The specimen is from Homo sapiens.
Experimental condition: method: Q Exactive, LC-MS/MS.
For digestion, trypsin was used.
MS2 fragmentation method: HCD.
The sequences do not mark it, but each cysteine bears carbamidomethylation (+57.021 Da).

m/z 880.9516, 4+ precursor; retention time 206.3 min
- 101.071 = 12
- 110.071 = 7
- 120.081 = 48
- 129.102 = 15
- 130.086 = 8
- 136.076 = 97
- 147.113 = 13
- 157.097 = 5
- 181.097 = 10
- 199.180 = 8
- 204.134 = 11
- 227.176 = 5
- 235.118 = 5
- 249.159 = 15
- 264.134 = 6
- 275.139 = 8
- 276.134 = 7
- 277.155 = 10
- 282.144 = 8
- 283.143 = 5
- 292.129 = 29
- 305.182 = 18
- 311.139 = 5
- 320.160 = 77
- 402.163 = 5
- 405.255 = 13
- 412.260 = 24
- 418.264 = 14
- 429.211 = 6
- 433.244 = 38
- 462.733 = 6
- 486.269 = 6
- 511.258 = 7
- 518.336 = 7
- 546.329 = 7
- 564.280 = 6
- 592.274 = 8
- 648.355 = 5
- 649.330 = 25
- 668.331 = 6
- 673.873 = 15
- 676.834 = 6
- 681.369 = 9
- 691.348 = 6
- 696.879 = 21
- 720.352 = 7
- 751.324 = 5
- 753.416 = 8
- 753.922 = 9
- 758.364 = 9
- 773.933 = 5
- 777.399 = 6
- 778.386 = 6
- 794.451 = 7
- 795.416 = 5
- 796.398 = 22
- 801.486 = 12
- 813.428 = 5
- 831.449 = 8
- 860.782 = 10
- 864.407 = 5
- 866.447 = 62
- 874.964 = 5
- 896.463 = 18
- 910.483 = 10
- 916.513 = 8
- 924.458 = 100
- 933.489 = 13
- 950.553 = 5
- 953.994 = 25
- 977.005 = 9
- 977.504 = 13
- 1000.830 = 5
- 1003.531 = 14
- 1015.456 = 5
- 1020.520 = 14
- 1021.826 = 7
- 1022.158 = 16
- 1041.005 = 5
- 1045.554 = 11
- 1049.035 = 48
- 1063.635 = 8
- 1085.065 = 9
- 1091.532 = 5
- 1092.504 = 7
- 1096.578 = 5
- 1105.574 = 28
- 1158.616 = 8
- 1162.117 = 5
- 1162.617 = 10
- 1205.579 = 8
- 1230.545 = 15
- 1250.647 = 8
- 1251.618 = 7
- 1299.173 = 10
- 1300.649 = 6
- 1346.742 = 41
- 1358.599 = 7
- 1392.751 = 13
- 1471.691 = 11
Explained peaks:
- imm. Q, 101.071
- imm. H, 110.071
- imm. F, 120.081
- y1-H2O, 129.102
- y1-NH3, 130.086
- imm. Y, 136.076
- y1, 147.113
- int GV, 157.097
- y2, 204.134
- int PH, 235.118
- int IY-CO, 249.159
- int PPS-H2O, 264.134
- int FQ, 276.134
- int IY, 277.155
- int PPS, 282.144
- int YF-CO, 283.143
- y3, 305.182
- int YF, 311.139
- int SAQD, 402.163
- y4, 418.264
- int PPSF, 429.211
- b7^2+, 462.733
- b4, 486.269
- b8^2+, 511.258
- int PPSFY, 592.274
- y13^2+, 648.355
- b5, 649.330
- b11-NH3^2+, 668.331
- b11^2+, 676.834
- int PPSFYV, 691.348
- y14^2+, 696.879
- y15^2+, 753.416
- y15^2+ M+1, 753.922
- b12^2+, 758.364
- b6-H2O, 778.386
- b6, 796.398
- y9, 801.486
- y25^3+, 866.447
- y17^2+, 874.964
- a7, 896.463
- y18^2+, 910.483
- y10, 916.513
- b7, 924.458
- y19^2+, 953.994
- y20^2+, 1003.531
- y11, 1045.554
- y21^2+, 1085.065
- b10, 1205.579
- y24^2+, 1250.647
- y25^2+, 1299.173
- y14, 1392.751
Likeliest peptide: ERSIYFQPPSFYVSAQDLPHIEN[Deamidated]GGVAVLTGK [very high]
Modifications: deamidation on N23
Formula: C161H242N40O49
Mass error: +2.8 ppm
Explained intensity: 56%
Bond coverage: 21 of 31
From protein: Apoptosis-inducing factor 1, mitochondrial (AIFM1, O95831)
Residues: 200-231
Observed mass: 3519.777 Da
Residues whose order the peaks leave open: E1-I4, P9-S10, Q16-D17, H20-I21, G24-V28